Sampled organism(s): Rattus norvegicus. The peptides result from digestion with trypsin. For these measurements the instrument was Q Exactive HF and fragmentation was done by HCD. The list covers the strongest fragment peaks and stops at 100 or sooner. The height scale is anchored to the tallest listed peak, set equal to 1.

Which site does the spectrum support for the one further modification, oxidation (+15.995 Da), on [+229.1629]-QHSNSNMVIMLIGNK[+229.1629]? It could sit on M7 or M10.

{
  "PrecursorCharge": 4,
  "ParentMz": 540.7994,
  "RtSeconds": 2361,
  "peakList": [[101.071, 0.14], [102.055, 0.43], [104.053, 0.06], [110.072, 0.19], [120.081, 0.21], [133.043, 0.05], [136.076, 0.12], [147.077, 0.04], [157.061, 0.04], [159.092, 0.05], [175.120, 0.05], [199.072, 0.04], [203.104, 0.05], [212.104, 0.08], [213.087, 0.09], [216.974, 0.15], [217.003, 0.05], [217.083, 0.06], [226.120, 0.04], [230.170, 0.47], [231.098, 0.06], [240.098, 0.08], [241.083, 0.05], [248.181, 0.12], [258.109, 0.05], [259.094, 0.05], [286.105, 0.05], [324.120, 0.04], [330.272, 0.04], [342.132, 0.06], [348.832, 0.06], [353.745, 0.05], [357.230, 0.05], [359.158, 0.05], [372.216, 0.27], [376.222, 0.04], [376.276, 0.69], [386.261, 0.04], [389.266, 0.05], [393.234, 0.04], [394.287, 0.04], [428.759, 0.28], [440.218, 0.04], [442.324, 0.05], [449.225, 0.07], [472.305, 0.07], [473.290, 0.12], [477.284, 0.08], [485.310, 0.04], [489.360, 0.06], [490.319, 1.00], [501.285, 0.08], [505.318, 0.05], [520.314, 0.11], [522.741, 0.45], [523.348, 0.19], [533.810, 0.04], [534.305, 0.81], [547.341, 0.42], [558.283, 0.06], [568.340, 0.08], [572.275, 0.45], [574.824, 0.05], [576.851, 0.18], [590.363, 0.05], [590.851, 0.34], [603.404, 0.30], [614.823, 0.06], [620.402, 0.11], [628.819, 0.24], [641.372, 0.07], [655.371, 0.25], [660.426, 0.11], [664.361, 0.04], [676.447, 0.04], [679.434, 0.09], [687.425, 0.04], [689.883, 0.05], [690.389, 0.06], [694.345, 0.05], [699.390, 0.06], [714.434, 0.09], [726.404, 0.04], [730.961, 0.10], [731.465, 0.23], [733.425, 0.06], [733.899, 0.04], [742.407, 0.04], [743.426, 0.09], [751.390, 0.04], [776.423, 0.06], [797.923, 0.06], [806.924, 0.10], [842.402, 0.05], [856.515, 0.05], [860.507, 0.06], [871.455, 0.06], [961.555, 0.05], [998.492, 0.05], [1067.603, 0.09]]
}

It sits on M7: [+229.1629]-QHSNSNM[+15.9949]VIMLIGNK[+229.1629]. It is M7, and not M10, that fits b7++ at 522.741, b8++ at 572.275 and b9++ at 628.819.

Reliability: 0.99
Ion assignments: 376.276 (y1) | 490.319 (y2) | 547.341 (y3) | 660.426 (y4) | 449.225 (b6++) | 522.741 (b7++) | 572.275 (b8++) | 628.819 (b9++) | 694.345 (b10++) | 473.290 (y2-NH3) | 477.284 (b2-H2O) | 440.218 (b6-H2O++) | 101.071 (Q immonium) | 104.053 (M immonium) | 110.072 (H immonium) | 230.170 (cleaved tag)
Likely co-fragmented peptide: [+229.1629]-IREDLPNLESSEETEQINK[+229.1629], charge 5, m/z 541.29; its peaks: 603.404 (y3) | 731.465 (y4) | 743.426 (b4) | 856.515 (b5) | 860.507 (y5) | 961.555 (y6) | 1067.603 (b7)